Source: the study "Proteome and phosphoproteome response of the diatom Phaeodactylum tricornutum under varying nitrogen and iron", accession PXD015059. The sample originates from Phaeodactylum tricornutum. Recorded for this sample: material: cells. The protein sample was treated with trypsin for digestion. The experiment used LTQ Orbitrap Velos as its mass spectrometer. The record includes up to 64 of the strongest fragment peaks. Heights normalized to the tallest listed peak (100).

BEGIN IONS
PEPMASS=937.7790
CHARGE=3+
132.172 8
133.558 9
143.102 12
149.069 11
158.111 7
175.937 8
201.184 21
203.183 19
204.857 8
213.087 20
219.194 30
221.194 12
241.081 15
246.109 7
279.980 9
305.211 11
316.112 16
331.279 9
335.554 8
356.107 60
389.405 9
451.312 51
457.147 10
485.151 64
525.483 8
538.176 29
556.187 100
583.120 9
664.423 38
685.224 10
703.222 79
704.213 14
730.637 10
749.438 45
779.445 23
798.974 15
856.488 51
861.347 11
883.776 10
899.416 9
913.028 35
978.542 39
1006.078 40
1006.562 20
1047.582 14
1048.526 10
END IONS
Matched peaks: {"y1 +K[iTRAQ8plex]": 451.312, "y4 +GGV": 664.423, "y5 +D": 779.445, "y7 +AQ": 978.542, "y9²⁺ +SK[iTRAQ8plex]": 749.438, "y10²⁺ +V": 798.974, "y11²⁺ +D": 856.488, "y12²⁺ +I": 913.028, "y13²⁺ +W": 1006.078, "b4": 583.120, "b2-H3PO4": 241.081, "b3-H3PO4": 356.107, "b4-H3PO4": 485.151, "b5-H3PO4": 556.187, "b6-H3PO4": 703.222, "int(DEA)": 316.112, "cleaved tag": 305.211}
Call: [Acetyl]-S[Phospho]EDEAM[Oxidation]WIDVSK[iTRAQ8plex]AQDGGVK[iTRAQ8plex] - 99%
Mods: acetylation on the N-terminus, phosphorylation on S1, oxidation on M6, an iTRAQ 8-plex tag on K12 and an iTRAQ 8-plex tag on K19 | Error: -5.1 ppm | Matched intensity: 66% | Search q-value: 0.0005 | Protein match: peptidylprolyl isomerase (PTTT1_LOCUS36602, A0A8J9X4R7) | Location: 2-20 | Protein's organism: Phaeodactylum tricornutum | Precursor neutral mass: 2810.315 Da